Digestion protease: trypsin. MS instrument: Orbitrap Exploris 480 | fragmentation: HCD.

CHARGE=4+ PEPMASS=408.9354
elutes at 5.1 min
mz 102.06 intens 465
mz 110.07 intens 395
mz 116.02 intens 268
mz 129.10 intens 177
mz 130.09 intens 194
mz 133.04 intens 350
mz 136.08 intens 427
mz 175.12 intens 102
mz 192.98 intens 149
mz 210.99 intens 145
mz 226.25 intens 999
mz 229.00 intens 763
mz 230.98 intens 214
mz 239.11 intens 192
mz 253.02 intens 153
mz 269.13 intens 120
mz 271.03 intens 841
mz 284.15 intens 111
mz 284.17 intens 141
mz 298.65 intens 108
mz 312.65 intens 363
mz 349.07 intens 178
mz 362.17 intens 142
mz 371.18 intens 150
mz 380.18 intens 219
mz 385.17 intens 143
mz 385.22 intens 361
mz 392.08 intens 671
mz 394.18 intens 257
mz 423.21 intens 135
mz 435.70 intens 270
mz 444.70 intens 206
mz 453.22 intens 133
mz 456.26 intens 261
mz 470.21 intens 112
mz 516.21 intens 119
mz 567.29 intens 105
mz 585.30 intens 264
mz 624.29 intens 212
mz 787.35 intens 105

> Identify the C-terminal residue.
Lysine (K).

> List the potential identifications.
ERHNSYTC(+57.02)EATHK
Probability correct: 99%
Not ruled out: none found

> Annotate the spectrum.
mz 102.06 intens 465 [a1]
mz 110.07 intens 395 [imm. H]
mz 116.02 intens 268 [?]
mz 129.10 intens 177 [y1-H2O]
mz 130.09 intens 194 [y1-NH3]
mz 133.04 intens 350 [imm. C(cam)]
mz 136.08 intens 427 [imm. Y]
mz 175.12 intens 102 [?]
mz 192.98 intens 149 [?]
mz 210.99 intens 145 [?]
mz 226.25 intens 999 [?]
mz 229.00 intens 763 [?]
mz 230.98 intens 214 [?]
mz 239.11 intens 192 [TH internal]
mz 253.02 intens 153 [?]
mz 269.13 intens 120 [b4(2+)]
mz 271.03 intens 841 [?]
mz 284.15 intens 111 [y5-H2O(2+)]
mz 284.17 intens 141 [y2]
mz 298.65 intens 108 [?]
mz 312.65 intens 363 [b5(2+)]
mz 349.07 intens 178 [?]
mz 362.17 intens 142 [?]
mz 371.18 intens 150 [?]
mz 380.18 intens 219 [?]
mz 385.17 intens 143 [b6-H2O(2+)]
mz 385.22 intens 361 [y3]
mz 392.08 intens 671 [?]
mz 394.18 intens 257 [b6(2+)]
mz 423.21 intens 135 [b3]
mz 435.70 intens 270 [b7-H2O(2+)]
mz 444.70 intens 206 [b7(2+)]
mz 453.22 intens 133 [?]
mz 456.26 intens 261 [y4]
mz 470.21 intens 112 [?]
mz 516.21 intens 119 [b8-NH3(2+)]
mz 567.29 intens 105 [y5-H2O]
mz 585.30 intens 264 [y5]
mz 624.29 intens 212 [b5]
mz 787.35 intens 105 [b6]

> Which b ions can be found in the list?
b3, b4, b5, b6 and b7.